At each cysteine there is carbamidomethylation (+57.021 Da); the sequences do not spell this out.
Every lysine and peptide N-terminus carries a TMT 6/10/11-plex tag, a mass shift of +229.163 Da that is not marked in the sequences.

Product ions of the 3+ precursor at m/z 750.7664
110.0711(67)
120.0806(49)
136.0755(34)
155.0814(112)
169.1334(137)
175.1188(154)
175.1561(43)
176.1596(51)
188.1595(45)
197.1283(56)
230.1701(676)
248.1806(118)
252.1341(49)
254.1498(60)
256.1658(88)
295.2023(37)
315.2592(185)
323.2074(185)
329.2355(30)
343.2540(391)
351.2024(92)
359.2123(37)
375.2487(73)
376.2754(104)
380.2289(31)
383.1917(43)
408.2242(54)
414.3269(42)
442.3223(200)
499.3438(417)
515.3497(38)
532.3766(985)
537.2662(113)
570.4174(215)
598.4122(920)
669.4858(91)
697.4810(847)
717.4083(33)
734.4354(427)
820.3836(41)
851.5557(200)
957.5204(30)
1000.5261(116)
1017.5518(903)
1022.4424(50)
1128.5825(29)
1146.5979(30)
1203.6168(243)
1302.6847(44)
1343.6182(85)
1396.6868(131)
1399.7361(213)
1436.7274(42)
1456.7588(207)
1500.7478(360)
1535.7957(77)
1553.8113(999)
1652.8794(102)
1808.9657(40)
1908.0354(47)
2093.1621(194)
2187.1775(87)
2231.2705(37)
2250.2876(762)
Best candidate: LVGVVPGPVGEPADSDKR (confidence 0.99)
Mods: only the fixed ones; Monoisotopic mass: 2249.2785 Da; Error: -0.5 ppm; Bonds covered: 14 of 17; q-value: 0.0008; From protein: Probable cysteine--tRNA ligase, mitochondrial (CARS2, Q9HA77); Protein's organism: Homo sapiens; Observed mass: 2249.277 Da
Fragment ions:
175.12,y1
532.38,y2
734.44,y4
1017.55,y7
1146.60,y8
1203.62,y9
1302.68,y10
1399.74,y11
1456.76,y12
1553.81,y13
1652.88,y14
1808.97,y16
1908.04,y17
343.25,b1
442.32,b2
499.34,b3
598.41,b4
697.48,b5
851.56,b7
515.35,y2-NH3
717.41,y4-NH3
359.21,y4-NH3++
1000.53,y7-NH3
1128.58,y8-H2O
1535.80,y13-H2O
315.26,a1
414.33,a2
570.42,a4
669.49,a5
2250.29,p
155.08,int. PG
169.13,int. VP-CO
197.13,int. VP
252.13,int. PGP
254.15,int. VPG
256.17,int. VGV
351.20,int. VPGP
383.19,int. PVGE
408.22,int. PGPVG
537.27,int. PGPVGE
230.17,tag ion

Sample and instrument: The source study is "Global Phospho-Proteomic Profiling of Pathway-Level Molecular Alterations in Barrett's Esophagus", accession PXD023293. Species sampled: Homo sapiens. Cleaved with trypsin. The mass spectrometer used for acquisition was Q Exactive HF-X. The software merged each recognised isotope cluster into one peak at charge 1.